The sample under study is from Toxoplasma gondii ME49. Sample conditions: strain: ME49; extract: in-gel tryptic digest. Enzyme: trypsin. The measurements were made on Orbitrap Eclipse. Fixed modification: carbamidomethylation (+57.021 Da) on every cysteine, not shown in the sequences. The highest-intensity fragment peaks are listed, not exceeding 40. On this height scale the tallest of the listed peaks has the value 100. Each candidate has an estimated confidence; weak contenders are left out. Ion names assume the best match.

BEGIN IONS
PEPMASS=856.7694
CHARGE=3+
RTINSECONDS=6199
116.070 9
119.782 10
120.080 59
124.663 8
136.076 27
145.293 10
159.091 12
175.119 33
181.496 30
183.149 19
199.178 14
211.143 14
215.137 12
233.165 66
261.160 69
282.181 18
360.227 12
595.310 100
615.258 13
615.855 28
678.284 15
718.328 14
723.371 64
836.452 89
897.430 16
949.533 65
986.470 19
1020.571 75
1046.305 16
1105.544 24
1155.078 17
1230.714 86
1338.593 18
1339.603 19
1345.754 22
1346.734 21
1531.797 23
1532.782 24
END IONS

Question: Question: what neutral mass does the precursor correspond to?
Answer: 2567.286 Da, from (m/z − 1.00728) × 3.

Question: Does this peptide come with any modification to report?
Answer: Yes; oxidation on M6.

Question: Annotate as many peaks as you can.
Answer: 175.119 is y1, 595.310 is y4, 723.371 is y5, 836.452 is y6, 949.533 is y7, 1020.571 is y8, 1230.714 is y10, 615.855 is y10++, 1345.754 is y11, 1531.797 is y13, 261.160 is b2, 360.227 is b3, 1338.593 is b12, 233.165 is a2, 183.149 is PL-CO internal, 211.143 is PL internal, 282.181 is PLA internal, 120.080 is F immonium, 159.091 is W immonium, 1339.603 is b12 isotope

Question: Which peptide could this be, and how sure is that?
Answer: LFVSDM[Oxidation]QTVDADPLAIIQPWHR 99%

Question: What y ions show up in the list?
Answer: y1, y4, y5, y6, y7, y8, y10, y11 and y13.

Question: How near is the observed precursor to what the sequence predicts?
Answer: We calculate m/z 856.7687, so the error is +0.8 ppm.

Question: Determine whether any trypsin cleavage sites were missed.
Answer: Missed sites: 0.